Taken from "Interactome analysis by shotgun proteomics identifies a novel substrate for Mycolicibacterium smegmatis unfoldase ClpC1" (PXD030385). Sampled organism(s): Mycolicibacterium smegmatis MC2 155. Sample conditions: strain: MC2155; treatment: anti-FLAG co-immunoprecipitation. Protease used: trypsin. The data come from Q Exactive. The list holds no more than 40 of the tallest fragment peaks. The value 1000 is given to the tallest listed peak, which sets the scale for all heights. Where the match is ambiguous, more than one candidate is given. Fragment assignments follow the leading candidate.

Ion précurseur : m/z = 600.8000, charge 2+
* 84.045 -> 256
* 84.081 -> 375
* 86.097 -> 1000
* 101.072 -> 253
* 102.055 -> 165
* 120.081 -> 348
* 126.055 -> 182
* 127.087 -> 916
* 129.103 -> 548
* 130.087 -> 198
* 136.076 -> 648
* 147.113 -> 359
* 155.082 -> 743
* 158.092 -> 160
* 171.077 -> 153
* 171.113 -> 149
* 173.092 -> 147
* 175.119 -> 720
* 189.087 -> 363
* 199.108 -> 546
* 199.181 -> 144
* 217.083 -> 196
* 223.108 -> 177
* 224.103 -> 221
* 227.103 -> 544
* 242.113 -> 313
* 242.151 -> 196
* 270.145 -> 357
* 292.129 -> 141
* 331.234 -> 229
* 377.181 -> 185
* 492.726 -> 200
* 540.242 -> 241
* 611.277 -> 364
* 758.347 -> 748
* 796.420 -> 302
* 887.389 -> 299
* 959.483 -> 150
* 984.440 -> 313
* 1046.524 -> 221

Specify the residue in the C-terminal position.
K = lysine.

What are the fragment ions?
147.113 -> y1, 331.234 -> y3, 796.420 -> y7, 959.483 -> y8, 1046.524 -> y9, 155.082 -> b2, 242.113 -> b3, 129.103 -> y1-H2O, 130.087 -> y1-NH3, 224.103 -> b3-H2O, 127.087 -> a2, 84.045 -> imm Q-NH3, 84.081 -> imm K-NH3, 86.097 -> imm L/I, 101.072 -> imm Q, 136.076 -> imm Y

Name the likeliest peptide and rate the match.
GPSYSSYQALK
Confidence: high, 99%
Alternatives: none
Probable second peptide in the scan: SEPEFAYSDR/2 at m/z 600.76, with 175.119 -> y1, 217.083 -> b2, 377.181 -> y3, 540.242 -> y4, 611.277 -> y5, 758.347 -> y6, 887.389 -> y7, 984.440 -> y8